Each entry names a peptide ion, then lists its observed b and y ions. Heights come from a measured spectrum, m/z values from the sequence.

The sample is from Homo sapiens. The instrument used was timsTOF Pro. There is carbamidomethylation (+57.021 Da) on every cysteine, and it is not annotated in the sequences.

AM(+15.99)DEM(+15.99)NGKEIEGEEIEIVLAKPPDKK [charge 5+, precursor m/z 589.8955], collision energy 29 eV
275.208 / 70 y2;
292.674 / 73 y5^2+;
334.107 / 39 b3;
448.782 / 51 y8^2+;
487.287 / 19 y4;
519.697 / 56 b9^2+;
554.858 / 71 y10^2+;
584.340 / 100 y5;
610.185 / 75 b5;
619.379 / 7 y11^2+;
669.271 / 36 b12^2+;
675.921 / 34 y12^2+;
712.435 / 28 y6;
724.228 / 15 b6;
733.792 / 31 b13^2+;
740.443 / 36 y13^2+;
781.249 / 31 b7;
783.472 / 45 y7;
798.314 / 49 b14^2+;
854.856 / 32 b15^2+;
896.556 / 29 y8;
919.377 / 45 b16^2+;
995.625 / 31 y9;
1038.387 / 25 b9

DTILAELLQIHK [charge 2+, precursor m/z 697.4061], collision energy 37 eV
217.082 / 44 b2;
284.172 / 56 y2;
330.166 / 47 b3;
397.256 / 44 y3;
443.250 / 66 b4;
514.287 / 17 b5;
525.314 / 82 y4;
638.398 / 35 y5;
643.330 / 41 b6;
751.482 / 47 y6;
756.414 / 22 b7;
869.498 / 26 b8;
880.525 / 93 y7;
951.562 / 100 y8;
1064.646 / 40 y9;
1110.641 / 13 b10;
1177.730 / 31 y10

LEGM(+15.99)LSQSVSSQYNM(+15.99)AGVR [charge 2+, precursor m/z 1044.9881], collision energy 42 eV
300.155 / 48 b3;
331.209 / 43 y3;
402.246 / 100 y4;
447.191 / 82 b4;
549.281 / 50 y5;
560.275 / 56 b5;
647.307 / 54 b6;
663.324 / 55 y6;
775.365 / 62 b7;
826.388 / 29 y7;
954.446 / 29 y8;
961.466 / 21 b9;
1041.478 / 44 y9;
1048.498 / 39 b10;
1128.510 / 23 y10;
1227.579 / 11 y11;
1263.589 / 45 b12;
1314.611 / 13 y12;
1442.669 / 11 y13;
1529.701 / 37 y14